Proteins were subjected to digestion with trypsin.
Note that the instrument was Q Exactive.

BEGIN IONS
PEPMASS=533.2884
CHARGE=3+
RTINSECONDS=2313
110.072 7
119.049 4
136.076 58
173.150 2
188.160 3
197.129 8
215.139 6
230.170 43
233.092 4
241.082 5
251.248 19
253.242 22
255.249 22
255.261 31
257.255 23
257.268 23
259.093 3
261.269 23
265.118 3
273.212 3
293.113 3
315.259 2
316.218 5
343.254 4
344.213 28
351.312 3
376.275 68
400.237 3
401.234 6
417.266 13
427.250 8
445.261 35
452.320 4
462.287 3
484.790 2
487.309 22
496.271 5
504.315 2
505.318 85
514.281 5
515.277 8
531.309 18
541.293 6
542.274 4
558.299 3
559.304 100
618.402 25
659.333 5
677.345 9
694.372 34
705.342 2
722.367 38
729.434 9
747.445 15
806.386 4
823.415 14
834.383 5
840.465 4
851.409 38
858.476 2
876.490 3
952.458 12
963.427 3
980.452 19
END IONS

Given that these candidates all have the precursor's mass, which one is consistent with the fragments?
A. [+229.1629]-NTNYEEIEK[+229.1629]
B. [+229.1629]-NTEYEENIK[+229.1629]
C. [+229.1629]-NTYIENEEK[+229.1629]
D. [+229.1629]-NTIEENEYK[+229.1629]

[+229.1629]-NTNYEEIEK[+229.1629], option A. Count the b and y ions that match: 11 for A, 3 for B, 4 for C and 3 for D.

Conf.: very high
Identified fragments: imm. Y = 136.076, intact tag = 230.170, int EE-H2O = 241.082, int EE = 259.093, int YE-CO = 265.118, int YE = 293.113, a1 = 316.218, b1 = 344.213, y1 = 376.275, a2 = 417.266, b2-H2O = 427.250, b2 = 445.261, y2-H2O = 487.309, y2 = 505.318, a3 = 531.309, b3-H2O = 541.293, b3-NH3 = 542.274, b3 = 559.304, y3 = 618.402, a4 = 694.372, b4-NH3 = 705.342, b4 = 722.367, y4-H2O = 729.434, y4 = 747.445, a5 = 823.415, b5-NH3 = 834.383, b5 = 851.409, y5-H2O = 858.476, y5 = 876.490, a6 = 952.458, b6-NH3 = 963.427, b6 = 980.452